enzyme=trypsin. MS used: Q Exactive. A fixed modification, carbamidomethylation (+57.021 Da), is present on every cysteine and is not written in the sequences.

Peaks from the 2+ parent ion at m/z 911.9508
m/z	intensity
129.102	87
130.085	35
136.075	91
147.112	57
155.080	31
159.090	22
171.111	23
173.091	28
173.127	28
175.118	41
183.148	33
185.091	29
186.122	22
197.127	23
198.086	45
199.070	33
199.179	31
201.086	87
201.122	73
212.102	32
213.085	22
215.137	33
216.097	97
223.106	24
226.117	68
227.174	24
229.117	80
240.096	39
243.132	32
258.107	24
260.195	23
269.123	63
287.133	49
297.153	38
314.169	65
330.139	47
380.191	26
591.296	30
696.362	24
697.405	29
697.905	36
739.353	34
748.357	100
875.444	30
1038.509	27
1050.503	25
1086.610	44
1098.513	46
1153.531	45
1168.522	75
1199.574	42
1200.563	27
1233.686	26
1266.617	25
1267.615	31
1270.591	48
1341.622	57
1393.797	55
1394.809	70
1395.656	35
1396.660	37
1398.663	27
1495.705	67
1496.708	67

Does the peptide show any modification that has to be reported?
The answer is no.

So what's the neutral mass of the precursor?
The m/z less the proton mass (1.00728), all multiplied by 2, is 1821.887 Da.

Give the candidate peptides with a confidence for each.
DLVPGAATWTDIYSTGR, 0.99

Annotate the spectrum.
Y immonium 136.075, W immonium 159.090, y1 175.118, a2 201.122, internal PGA 226.117, b2 229.117, internal PGAA 297.153, y6 696.362, y14-H2O++ 739.353, y14++ 748.357, y9 1098.513, y11 1270.591, y12 1341.622, y13 1398.663, y14 1495.705, y14 M+1 1496.708